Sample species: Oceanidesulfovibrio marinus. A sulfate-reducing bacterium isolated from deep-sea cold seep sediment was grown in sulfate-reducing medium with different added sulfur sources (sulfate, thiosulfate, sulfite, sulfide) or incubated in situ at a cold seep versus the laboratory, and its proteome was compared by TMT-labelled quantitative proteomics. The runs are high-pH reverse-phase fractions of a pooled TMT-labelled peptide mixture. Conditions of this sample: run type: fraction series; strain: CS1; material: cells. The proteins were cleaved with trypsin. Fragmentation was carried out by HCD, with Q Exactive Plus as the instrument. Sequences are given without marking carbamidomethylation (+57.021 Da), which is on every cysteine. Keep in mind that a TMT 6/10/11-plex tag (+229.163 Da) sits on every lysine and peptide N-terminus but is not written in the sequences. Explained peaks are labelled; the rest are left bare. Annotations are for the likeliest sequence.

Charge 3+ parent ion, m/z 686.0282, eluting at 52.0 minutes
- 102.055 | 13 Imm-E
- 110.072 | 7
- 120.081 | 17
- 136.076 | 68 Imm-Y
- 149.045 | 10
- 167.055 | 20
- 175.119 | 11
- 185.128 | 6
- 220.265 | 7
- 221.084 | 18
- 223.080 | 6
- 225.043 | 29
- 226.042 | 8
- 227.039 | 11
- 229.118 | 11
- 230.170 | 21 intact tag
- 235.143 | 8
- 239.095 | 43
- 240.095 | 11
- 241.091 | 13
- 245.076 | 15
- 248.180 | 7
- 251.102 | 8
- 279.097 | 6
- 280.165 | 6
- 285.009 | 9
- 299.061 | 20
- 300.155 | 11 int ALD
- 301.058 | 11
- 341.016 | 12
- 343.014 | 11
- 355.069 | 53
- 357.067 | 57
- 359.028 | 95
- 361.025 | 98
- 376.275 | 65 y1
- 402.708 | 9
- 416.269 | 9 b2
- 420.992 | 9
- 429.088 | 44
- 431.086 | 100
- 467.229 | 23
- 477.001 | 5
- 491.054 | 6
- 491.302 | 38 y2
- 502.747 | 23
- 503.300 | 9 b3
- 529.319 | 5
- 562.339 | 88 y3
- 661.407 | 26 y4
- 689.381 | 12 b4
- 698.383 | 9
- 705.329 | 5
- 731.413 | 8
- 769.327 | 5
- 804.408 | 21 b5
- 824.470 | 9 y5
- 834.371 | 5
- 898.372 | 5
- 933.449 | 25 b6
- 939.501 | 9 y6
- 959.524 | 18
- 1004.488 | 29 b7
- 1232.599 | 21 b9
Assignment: SVSWDEALDYVADK, 99%
PTMs: only the fixed ones | Formula: C87[13C]8H144N18[15N]2O30 | Calculated monoisotopic mass: 2055.0566 Da | Precursor error: +3.0 ppm | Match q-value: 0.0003 | Residues whose order the peaks leave open: S1-V2